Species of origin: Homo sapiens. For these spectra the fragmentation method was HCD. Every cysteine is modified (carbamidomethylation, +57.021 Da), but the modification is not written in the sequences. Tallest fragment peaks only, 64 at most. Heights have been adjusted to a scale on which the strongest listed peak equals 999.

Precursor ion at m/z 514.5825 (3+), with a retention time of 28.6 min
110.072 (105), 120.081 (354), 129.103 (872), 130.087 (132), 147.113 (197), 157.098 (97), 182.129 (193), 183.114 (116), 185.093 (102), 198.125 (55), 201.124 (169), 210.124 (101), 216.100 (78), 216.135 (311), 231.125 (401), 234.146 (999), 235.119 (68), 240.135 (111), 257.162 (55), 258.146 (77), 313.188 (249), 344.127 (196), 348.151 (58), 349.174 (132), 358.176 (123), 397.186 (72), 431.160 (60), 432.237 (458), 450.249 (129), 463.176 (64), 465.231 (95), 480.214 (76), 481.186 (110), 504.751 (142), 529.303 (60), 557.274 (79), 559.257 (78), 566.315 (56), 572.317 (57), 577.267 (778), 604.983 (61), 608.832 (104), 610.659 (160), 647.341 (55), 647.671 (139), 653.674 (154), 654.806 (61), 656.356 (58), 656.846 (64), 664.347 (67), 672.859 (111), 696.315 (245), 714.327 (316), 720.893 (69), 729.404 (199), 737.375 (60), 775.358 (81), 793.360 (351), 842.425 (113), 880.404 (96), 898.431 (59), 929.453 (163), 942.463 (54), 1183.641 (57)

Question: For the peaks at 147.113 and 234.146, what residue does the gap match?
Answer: A difference of 87.033 is observed; it matches serine (S), residue mass 87.032.

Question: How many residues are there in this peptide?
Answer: 14 amino acid residues.

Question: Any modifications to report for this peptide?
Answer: Yes. On the peptide: cyclisation to pyroglutamate on the N-terminus.

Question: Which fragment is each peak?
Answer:
* 234.15 = y2
* 129.10 = y1-H2O
* 577.27 = y5
* 120.08 = imm F
* 714.33 = y6
* 216.14 = y2-H2O
* 313.19 = PSK internal
* 696.32 = y6-H2O
* 147.11 = y1
* 344.13 = PMD internal
* 929.45 = y8
* 504.75 = y9-H2O^2
* 130.09 = y1-NH3
* 349.17 = y3
* 450.25 = PSKH internal
* 358.18 = b3
* 183.11 = a2
* 842.43 = y7
* 481.19 = HPMD internal
* 110.07 = imm H
* 185.09 = SP internal
* 157.10 = SP-CO internal
* 465.23 = y8^2
* 557.27 = y10^2
* 559.26 = y5-H2O
* 480.21 = y4
* 235.12 = HP internal
* 654.81 = b12^2
* 431.16 = PMDS internal

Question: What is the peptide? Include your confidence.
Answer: (pyro)-QVFASPSKHPMDSK (0.90)